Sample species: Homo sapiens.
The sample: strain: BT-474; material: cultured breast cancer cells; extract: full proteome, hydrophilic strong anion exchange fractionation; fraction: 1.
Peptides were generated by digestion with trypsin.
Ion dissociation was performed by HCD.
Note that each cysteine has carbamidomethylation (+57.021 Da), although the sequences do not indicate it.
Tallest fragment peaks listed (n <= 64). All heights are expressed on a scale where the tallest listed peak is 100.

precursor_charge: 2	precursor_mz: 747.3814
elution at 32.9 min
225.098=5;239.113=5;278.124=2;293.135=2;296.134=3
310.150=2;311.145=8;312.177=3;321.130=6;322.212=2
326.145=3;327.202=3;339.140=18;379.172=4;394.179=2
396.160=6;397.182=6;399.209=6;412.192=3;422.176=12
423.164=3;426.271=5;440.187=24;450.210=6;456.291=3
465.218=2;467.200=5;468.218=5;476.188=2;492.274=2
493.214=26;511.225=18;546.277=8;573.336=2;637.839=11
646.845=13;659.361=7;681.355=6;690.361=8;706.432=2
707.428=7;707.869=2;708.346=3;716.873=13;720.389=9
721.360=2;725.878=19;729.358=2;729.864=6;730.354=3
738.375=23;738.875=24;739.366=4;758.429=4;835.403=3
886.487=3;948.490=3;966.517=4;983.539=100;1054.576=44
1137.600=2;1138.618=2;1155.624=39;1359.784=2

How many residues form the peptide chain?
13 residues.

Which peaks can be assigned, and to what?
312.18: y2, 399.21: y3, 546.28: y4, 659.36: y5, 758.43: y6, 886.49: y7, 983.54: y8, 492.27: y8^2+, 1054.58: y9, 1155.62: y10, 646.85: y11^2+, 690.36: y12^2+, 339.14: b3, 440.19: b4, 511.23: b5, 835.40: b8, 948.49: b9, 966.52: y8-NH3, 637.84: y11-H2O^2+, 681.36: y12-H2O^2+, 321.13: b3-H2O, 422.18: b4-H2O, 493.21: b5-H2O, 311.15: a3, 412.19: a4, 738.38: precursor-H2O^2+, 738.88: precursor-NH3^2+, 225.10: int(SH), 239.11: int(HT), 310.15: int(HTA), 326.15: int(SHT), 397.18: int(SHTA)

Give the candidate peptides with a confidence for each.
(+43.01)-ASHTAPQVLFSHR
Confidence: 99%

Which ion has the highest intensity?
That peak, m/z 983.539, is y8: the last 8 residues (PQVLFSHR), charge 1+.

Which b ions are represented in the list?
b3, b4, b5, b8 and b9.

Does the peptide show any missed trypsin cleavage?
Count: 0.

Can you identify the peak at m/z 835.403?
The peak at m/z 835.403 is b8: the first 8 residues (ASHTAPQV), charge 1+.